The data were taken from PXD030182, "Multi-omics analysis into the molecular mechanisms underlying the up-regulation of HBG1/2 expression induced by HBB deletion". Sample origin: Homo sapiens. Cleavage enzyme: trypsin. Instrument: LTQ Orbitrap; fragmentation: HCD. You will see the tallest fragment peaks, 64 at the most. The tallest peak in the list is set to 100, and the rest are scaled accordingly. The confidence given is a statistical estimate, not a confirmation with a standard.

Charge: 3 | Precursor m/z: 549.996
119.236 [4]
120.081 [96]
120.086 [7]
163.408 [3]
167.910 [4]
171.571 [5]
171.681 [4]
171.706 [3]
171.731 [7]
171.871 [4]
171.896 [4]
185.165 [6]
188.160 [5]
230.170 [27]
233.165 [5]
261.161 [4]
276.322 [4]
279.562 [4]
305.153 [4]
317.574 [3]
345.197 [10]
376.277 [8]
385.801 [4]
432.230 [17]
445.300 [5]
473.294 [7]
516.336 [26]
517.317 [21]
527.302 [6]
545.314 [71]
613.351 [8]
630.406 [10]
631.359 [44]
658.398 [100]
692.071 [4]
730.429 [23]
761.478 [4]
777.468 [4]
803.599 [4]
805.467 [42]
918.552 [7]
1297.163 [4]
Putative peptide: (tmt)-DSLIFLVDAS(-h2o)K(tmt) - good, 90%
Calculated monoisotopic mass: 1646.9649 Da | Share of listed intensity explained: 84% | Cleavages seen: 10 of 10 | Protein: X-ray repair cross-complementing protein 6 (XRCC6, P12956) | Protein positions: 36-46 | Protein's organism: Homo sapiens | Residues the ladder does not order: none
Matched peaks:
119.236 [4] <unknown>
120.081 [96] <F immonium>
120.086 [7] <unknown>
163.408 [3] <unknown>
167.910 [4] <unknown>
171.571 [5] <unknown>
171.681 [4] <unknown>
171.706 [3] <unknown>
171.731 [7] <unknown>
171.871 [4] <unknown>
171.896 [4] <unknown>
185.165 [6] <unknown>
188.160 [5] <unknown>
230.170 [27] <cleaved tag>
233.165 [5] <int IF-CO>
261.161 [4] <int IF>
276.322 [4] <unknown>
279.562 [4] <unknown>
305.153 [4] <unknown>
317.574 [3] <unknown>
345.197 [10] <b1+>
376.277 [8] <y1+>
385.801 [4] <unknown>
432.230 [17] <b2+>
445.300 [5] <y2+>
473.294 [7] <unknown>
516.336 [26] <y3+>
517.317 [21] <a3+>
527.302 [6] <b3-H2O+>
545.314 [71] <b3+>
613.351 [8] <y4-H2O+>
630.406 [10] <a4+>
631.359 [44] <y4+>
658.398 [100] <b4+>
692.071 [4] <unknown>
730.429 [23] <y5+>
761.478 [4] <unknown>
777.468 [4] <a5+>
803.599 [4] <unknown>
805.467 [42] <b5+>
918.552 [7] <b6+>
1297.163 [4] <unknown>